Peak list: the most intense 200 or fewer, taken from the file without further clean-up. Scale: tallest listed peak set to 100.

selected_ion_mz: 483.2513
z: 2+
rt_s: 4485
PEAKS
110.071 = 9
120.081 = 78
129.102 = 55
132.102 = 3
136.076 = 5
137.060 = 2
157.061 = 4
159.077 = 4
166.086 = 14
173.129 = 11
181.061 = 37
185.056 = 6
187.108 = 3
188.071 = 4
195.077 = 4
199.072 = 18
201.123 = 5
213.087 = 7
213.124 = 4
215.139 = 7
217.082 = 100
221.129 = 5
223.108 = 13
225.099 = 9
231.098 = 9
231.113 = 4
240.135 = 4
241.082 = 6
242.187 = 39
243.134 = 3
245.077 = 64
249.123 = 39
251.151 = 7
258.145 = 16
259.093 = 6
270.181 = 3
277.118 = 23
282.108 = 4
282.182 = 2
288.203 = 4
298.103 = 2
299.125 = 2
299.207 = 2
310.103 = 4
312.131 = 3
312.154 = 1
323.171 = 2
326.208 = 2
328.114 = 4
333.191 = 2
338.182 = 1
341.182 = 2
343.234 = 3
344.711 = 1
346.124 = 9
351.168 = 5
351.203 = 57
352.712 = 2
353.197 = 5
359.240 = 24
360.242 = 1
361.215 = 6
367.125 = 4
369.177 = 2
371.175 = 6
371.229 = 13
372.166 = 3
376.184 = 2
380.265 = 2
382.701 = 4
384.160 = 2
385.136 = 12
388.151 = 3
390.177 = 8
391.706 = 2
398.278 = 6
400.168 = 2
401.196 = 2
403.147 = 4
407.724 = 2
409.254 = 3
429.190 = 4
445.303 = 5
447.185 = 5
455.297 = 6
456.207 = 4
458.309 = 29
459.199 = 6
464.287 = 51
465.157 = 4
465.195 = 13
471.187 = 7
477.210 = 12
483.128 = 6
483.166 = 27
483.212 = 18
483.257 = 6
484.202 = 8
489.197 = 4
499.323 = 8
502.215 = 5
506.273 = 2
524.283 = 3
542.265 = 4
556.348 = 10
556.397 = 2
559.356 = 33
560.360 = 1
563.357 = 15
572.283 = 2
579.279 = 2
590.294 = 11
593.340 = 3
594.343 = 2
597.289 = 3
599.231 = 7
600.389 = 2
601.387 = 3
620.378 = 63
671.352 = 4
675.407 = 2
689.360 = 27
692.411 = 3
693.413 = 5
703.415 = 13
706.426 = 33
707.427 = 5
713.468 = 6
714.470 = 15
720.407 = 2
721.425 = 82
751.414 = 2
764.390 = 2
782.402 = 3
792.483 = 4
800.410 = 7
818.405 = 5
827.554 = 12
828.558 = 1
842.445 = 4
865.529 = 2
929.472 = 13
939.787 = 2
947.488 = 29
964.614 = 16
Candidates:
  DETGVLKGF	0.99
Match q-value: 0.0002
Source protein: Cytosolic 5'-nucleotidase 3A (NT5C3A, Q9H0P0)
Protein positions: 234-242
Observed mass: 964.488 Da
Peak identities: 120.081 -> imm. F; 159.077 -> internal TG; 166.086 -> y1; 213.087 -> internal ET-H2O; 217.082 -> a2; 223.108 -> y2; 231.098 -> internal ET; 240.135 -> internal TGV-H2O; 242.187 -> internal LK; 245.077 -> b2; 258.145 -> internal TGV; 270.181 -> internal GVL; 282.182 -> y5^2; 299.207 -> internal LKG; 328.114 -> b3-H2O; 333.191 -> y3-H2O; 346.124 -> b3; 351.203 -> y3; 361.215 -> y7^2; 371.229 -> internal TGVL; 385.136 -> b4-H2O; 391.706 -> b8-H2O^2; 398.278 -> internal GVLK; 403.147 -> b4; 464.287 -> y4; 502.215 -> b5; 563.357 -> y5; 597.289 -> b6-H2O; 620.378 -> y6; 703.415 -> y7-H2O; 721.425 -> y7; 782.402 -> b8-H2O; 800.410 -> b8
Probable second peptide in the scan: EEFTVARL [z=2] - 132.102 -> y1; 259.093 -> b2; 288.203 -> y2; 359.240 -> y3; 458.309 -> y4; 559.356 -> y5; 706.426 -> y6

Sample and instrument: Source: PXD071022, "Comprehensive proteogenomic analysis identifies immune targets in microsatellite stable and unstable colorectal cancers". The biological material was derived from Homo sapiens. Conditions of this sample: material: primary tumor tissue (large intestine); clinical group: colorectal adenocarcinoma; extract: HLA class I peptides (W6/32 immunoprecipitation). Which protease was used? None; the peptides were measured undigested. Spectrometer: Orbitrap Ascend.